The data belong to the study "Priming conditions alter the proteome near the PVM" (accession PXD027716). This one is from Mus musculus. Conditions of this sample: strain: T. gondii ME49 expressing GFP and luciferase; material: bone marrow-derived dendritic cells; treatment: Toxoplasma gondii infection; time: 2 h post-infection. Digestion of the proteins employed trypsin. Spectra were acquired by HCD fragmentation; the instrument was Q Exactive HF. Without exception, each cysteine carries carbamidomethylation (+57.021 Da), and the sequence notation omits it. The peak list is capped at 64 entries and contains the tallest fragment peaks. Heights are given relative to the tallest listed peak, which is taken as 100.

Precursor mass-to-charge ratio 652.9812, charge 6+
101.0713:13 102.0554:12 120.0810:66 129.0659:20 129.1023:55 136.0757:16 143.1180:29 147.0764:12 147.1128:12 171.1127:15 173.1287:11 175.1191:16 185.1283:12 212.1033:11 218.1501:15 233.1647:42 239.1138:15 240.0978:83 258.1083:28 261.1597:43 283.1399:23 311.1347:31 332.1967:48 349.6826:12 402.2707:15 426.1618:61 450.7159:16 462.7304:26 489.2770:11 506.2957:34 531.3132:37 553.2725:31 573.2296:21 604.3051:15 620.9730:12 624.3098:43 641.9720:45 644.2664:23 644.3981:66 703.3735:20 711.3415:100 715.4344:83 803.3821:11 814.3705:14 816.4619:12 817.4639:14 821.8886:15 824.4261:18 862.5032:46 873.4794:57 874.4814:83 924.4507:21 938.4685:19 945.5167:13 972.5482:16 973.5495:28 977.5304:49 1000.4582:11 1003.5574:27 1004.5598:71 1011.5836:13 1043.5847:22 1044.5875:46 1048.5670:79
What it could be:
1. THSDSKPYGPTSVGLDFSLPGM[Oxidation]EHVYGIPEHADSLR [low, 60%]
Observed mass: 3911.844 Da
Ion assignments:
120.0810,immonium F
641.9720,y17+++
462.7304,y8++
924.4507,y8
175.1191,y1
136.0757,immonium Y
239.1138,b2
821.8886,b16++
349.6826,y6++
102.0554,immonium E
803.3821,y14-NH3++
Further peaks fit a co-eluting peptide: EQADFAIEALAK (2+, m/z 653.34): y1 147.1128, y2 218.1501, b2 258.1083, y4 402.2707, y5 531.3132, y6 644.3981, y7 715.4344, y8 862.5032, y9 977.5304, y10 1048.5670